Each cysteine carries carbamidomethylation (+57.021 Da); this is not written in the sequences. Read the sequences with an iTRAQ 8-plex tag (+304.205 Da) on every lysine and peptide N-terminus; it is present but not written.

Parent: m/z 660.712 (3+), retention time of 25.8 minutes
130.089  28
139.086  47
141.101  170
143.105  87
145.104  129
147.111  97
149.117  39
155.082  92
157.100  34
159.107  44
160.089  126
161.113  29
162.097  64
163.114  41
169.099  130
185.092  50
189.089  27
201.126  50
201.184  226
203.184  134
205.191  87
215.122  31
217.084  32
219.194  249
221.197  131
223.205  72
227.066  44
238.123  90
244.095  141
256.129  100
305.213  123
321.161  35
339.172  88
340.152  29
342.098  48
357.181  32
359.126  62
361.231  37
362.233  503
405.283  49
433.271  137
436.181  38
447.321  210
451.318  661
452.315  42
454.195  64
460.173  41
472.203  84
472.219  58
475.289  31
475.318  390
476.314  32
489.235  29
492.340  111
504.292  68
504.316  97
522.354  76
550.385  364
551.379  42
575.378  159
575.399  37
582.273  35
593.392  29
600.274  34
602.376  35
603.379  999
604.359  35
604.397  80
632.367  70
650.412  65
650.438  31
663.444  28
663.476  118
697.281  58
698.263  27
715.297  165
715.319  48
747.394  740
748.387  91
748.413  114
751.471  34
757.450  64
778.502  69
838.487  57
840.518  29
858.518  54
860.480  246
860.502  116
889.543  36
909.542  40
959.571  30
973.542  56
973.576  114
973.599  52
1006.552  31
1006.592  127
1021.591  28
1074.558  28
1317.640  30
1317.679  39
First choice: GLQPGTTDQDLVK
P(correct): 99%
Other contenders: none in contention
Modifications: only the fixed ones; Chemical formula: C72[13C]14H146N22[15N]2O28; Calculated monoisotopic mass: 1979.1149 Da; Intensity explained: 38%; Bonds covered: 10 of 12; Source protein: RNA-binding motif, single-stranded-interacting protein 2 (Rbms2, Q8VC70); Protein positions: 64-76; Neutral mass: 1979.114 Da
Explained peaks: int(PGT) 256.129 | cleaved tag 305.213 | b1 362.233 | a2 447.321 | y1 451.318 | int(DQDL) 472.203 | b2 475.318 | y2 550.385 | a3 575.378 | b3 603.379 | y3 663.476 | b5 757.450 | y4 778.502 | y5-NH3 889.543 | y6 1021.591 | b8 1074.558 | b10 1317.640

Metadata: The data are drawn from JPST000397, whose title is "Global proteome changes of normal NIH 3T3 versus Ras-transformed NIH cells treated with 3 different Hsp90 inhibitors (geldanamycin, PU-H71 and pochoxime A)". Species: Mus musculus. Experimental condition: material: cultured fibroblast cells; time: 24 h treatment; medium: DMEM with 10% fetal bovine serum; mixed in run: normal NIH-3T3 and Ras-transformed NIH-3T3 cells treated with vehicle (DMSO), geldanamycin, PU-H71 or pochoxime A. Protease used: trypsin. MS/MS acquired on TripleTOF 5600.